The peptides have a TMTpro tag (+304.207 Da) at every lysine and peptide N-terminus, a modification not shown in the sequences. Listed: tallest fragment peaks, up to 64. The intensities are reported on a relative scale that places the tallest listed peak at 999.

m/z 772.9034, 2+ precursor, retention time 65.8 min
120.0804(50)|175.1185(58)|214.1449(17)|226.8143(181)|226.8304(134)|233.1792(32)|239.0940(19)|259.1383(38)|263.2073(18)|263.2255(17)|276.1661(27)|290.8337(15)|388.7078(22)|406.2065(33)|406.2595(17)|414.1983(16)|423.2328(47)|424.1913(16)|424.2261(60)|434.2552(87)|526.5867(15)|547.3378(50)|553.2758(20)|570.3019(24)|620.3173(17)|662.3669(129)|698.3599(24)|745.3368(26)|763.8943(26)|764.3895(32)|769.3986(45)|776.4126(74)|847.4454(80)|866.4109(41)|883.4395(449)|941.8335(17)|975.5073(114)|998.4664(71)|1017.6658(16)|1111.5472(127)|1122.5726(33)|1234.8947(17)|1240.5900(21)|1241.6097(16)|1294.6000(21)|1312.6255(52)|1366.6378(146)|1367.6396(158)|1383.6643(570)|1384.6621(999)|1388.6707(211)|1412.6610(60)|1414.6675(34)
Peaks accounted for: 175.1185 y1 | 276.1661 y2 | 423.2328 y3 | 570.3019 y4 | 698.3599 y5 | 769.3986 y6 | 883.4395 y7 | 998.4664 y8 | 1111.5472 y9 | 434.2552 b1 | 547.3378 b2 | 662.3669 b3 | 776.4126 b4 | 847.4454 b5 | 975.5073 b6 | 1122.5726 b7 | 259.1383 y2-NH3 | 406.2065 y3-NH3 | 553.2758 y4-NH3 | 866.4109 y7-NH3 | 406.2595 a1 | 763.8943 prec-H2O++ | 764.3895 prec-NH3++ | 414.1983 internal LDNA | 120.0804 imm. F
Best hit: ELDNAQFFTR
Confidence: near certain
Also possible: -
Chemical formula: C63[13C]7H106N16[15N]2O21 | Calculated mass: 1543.7955 Da | Precursor mass error: -2.1 ppm | Intensity explained: 37% | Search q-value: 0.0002

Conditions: Protein cleavage by trypsin. Source instrument: Orbitrap Fusion Lumos.